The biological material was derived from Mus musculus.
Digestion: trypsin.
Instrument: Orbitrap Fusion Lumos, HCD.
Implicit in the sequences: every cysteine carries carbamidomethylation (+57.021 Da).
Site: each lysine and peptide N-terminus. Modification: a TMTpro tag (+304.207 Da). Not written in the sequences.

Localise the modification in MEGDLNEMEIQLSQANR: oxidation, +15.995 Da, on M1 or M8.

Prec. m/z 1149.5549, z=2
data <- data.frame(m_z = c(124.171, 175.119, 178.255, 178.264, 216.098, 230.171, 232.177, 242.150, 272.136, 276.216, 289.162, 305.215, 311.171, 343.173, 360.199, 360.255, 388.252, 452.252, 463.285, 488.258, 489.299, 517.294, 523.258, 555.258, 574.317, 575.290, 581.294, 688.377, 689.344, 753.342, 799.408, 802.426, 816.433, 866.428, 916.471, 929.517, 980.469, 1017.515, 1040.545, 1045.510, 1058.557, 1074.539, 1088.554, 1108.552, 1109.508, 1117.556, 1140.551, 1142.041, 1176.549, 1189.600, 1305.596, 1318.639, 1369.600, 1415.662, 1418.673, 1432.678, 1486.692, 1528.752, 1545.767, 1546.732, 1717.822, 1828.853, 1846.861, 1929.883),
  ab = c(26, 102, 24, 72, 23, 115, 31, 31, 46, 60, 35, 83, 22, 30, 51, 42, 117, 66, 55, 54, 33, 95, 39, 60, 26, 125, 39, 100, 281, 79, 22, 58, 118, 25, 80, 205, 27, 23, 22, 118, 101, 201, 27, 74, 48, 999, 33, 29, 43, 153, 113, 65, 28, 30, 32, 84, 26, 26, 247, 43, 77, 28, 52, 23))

M1 is the site: M[+15.9949]EGDLNEMEIQLSQANR. When tested against y(10) at 1189.600, y(12) at 1432.678 and y(13) at 1545.767, the placement at M1 holds and the placement at M8 does not.

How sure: confident
Peak labels:
175.119	y(1)
216.098	int SQ
242.150	int IQ
272.136	y(2)-NH3
289.162	y(2)
305.215	cleaved tag
343.173	y(3)-NH3
360.199	y(3)
452.252	b(1)
488.258	y(4)
517.294	b(2)-CH4SO
574.317	b(3)-CH4SO
575.290	y(5)
581.294	b(2)
688.377	y(6)
689.344	b(4)-CH4SO
753.342	b(4)
799.408	y(7)-NH3
802.426	b(5)-CH4SO
816.433	y(7)
866.428	b(5)
916.471	b(6)-CH4SO
929.517	y(8)
980.469	b(6)
1040.545	y(9)-H2O
1045.510	b(7)-CH4SO
1058.557	y(9)
1109.508	b(7)
1117.556	p-CH4SO 2+
1140.551	p-H2O 2+
1176.549	b(8)-CH4SO
1189.600	y(10)
1305.596	b(9)-CH4SO
1318.639	y(11)
1369.600	b(9)
1415.662	y(12)-NH3
1418.673	b(10)-CH4SO
1432.678	y(12)
1528.752	y(13)-NH3
1545.767	y(13)
1546.732	b(11)-CH4SO
1717.822	y(15)
1828.853	y(16)-H2O
1846.861	y(16)